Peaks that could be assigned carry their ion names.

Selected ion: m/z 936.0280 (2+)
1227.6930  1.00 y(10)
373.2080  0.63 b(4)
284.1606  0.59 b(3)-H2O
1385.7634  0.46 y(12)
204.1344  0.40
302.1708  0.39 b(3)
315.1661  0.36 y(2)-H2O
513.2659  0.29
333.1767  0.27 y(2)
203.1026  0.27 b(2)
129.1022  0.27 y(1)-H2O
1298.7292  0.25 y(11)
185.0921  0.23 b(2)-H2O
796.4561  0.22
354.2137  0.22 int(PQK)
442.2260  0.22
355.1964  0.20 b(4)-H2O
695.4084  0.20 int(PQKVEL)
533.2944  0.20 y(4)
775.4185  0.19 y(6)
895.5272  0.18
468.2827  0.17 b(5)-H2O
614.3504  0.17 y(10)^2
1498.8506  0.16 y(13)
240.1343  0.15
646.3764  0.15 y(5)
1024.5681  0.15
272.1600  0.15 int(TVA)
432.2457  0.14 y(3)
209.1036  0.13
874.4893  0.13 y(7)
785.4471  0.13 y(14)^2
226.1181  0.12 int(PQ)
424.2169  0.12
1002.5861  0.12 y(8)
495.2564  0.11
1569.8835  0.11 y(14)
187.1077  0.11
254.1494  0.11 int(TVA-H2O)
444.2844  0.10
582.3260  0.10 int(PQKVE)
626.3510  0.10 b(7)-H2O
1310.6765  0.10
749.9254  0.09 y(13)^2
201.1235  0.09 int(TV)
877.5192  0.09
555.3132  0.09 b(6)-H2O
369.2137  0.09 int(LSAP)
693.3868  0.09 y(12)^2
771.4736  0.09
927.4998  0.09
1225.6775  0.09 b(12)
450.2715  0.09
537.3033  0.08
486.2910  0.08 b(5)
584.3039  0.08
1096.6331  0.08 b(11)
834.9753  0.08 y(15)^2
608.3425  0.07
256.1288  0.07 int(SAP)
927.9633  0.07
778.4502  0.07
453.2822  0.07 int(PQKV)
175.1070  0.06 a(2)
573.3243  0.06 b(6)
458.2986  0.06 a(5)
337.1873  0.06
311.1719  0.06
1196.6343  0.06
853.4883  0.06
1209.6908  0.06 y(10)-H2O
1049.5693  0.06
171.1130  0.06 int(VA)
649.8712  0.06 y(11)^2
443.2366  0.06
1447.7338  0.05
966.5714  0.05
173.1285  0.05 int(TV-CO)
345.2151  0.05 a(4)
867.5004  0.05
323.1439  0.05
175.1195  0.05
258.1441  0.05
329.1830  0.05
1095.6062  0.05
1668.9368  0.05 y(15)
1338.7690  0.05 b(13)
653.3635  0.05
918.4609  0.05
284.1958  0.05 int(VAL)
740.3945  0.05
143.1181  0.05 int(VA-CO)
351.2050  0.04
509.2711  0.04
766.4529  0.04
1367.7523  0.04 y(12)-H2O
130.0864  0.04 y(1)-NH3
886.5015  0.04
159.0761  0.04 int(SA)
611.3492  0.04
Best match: TTVALSAPQKVELTVE[+57.0215]K
ID confidence: fair
Could also be: nothing close
Precursor neutral mass: 1870.041 Da

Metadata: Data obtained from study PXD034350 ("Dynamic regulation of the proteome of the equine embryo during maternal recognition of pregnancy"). Sample organism: Equus caballus. Sample details: material: embryo (conceptus). The proteins underwent trypsin digestion. Mass spectrometer Q Exactive HF, fragmentation HCD.